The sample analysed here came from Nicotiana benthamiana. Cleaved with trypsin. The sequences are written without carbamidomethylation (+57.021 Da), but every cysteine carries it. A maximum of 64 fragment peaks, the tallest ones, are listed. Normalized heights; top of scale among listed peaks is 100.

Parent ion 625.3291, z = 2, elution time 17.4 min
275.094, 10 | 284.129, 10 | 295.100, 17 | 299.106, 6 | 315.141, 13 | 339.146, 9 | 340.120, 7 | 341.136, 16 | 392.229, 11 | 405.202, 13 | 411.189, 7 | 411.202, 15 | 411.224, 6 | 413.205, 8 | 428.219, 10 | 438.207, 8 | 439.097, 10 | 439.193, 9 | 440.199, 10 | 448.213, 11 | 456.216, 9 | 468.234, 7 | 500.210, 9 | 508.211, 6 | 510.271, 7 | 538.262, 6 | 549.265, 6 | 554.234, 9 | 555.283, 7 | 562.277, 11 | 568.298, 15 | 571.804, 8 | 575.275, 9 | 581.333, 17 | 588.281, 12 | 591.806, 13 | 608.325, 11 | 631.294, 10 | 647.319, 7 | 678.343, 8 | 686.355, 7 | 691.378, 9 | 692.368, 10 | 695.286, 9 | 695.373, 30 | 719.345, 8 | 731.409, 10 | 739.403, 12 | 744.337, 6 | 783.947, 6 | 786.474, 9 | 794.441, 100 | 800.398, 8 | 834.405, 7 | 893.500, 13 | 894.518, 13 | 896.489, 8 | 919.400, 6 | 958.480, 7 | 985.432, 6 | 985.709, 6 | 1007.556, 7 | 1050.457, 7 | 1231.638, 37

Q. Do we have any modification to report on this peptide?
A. No modifications to list.

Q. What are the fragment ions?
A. 411.22 [y3] | 581.33 [y5] | 695.37 [y6] | 794.44 [y7] | 893.50 [y8] | 1007.56 [y9] | 568.30 [y11^2] | 456.22 [b6] | 555.28 [b7] | 678.34 [y6-NH3] | 339.15 [b5-H2O] | 340.12 [b5-NH3] | 438.21 [b6-H2O] | 439.19 [b6-NH3] | 538.26 [b7-NH3]

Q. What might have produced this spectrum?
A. GGGANVVNLGYTK - 99%

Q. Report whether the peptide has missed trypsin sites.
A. No, none.

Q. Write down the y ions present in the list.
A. y3, y5, y6, y7, y8, y9 and y11.